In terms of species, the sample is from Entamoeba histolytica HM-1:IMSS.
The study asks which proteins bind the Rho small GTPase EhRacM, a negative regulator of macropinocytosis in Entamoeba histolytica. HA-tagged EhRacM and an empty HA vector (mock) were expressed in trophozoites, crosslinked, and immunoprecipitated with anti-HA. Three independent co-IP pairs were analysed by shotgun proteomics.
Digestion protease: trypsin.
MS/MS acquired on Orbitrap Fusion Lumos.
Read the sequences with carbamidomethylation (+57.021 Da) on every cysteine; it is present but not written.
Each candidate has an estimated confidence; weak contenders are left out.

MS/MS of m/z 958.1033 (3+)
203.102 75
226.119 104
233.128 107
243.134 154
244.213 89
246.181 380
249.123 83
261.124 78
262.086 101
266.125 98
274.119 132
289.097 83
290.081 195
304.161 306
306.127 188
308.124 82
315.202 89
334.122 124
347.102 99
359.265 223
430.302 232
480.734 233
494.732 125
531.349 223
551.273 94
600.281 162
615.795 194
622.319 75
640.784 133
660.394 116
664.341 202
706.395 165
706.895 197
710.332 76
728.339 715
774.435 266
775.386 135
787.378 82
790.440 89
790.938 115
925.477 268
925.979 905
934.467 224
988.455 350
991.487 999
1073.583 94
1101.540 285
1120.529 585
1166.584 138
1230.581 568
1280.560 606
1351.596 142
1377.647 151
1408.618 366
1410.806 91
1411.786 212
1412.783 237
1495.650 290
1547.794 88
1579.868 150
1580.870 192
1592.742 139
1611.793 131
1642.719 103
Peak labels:
m/z 991.487: y9+
m/z 728.339: b6+
m/z 1280.560: y11+
m/z 1120.529: y10+
m/z 1230.581: b10+
m/z 246.181: y2+
m/z 1408.618: y13+
m/z 988.455: b8+
m/z 1495.650: y14+
m/z 1101.540: b9+
m/z 774.435: y7+
m/z 430.302: y4+
m/z 934.467: y8+
m/z 359.265: y3+
m/z 531.349: y5+
m/z 664.341: b6-CH4SO+
m/z 290.081: internal CE
m/z 615.795: b10++
m/z 600.281: b5+
m/z 243.134: internal LE
m/z 1377.647: b11+
m/z 1351.596: y12+
m/z 1592.742: b14+
m/z 1166.584: b10-CH4SO+
m/z 640.784: y11++
m/z 494.732: b8++
m/z 660.394: y6+
m/z 226.119: internal QP
m/z 1642.719: y15+
m/z 262.086: internal CE-CO
m/z 347.102: internal CEG
m/z 266.125: internal HQ
m/z 551.273: b9++
m/z 289.097: internal GAC
m/z 261.124: internal M[Oxidation]I
m/z 710.332: b6-H2O+
m/z 203.102: b2+
Proposed sequence: TTM[Oxidation]IHQPYLEFSGACEGCNETALVK (prob. 99%)
Monoisotopic mass: 2871.2878 Da
Precursor error: +0.1 ppm
Backbone bonds with an ion: 19 of 24
Source protein: pyruvate dehydrogenase (NADP(+)) (EHI_051060, C4LTX6)
Organism: Entamoeba histolytica
Order not shown by the fragments: M3-H5, P7-Y8, V24-K25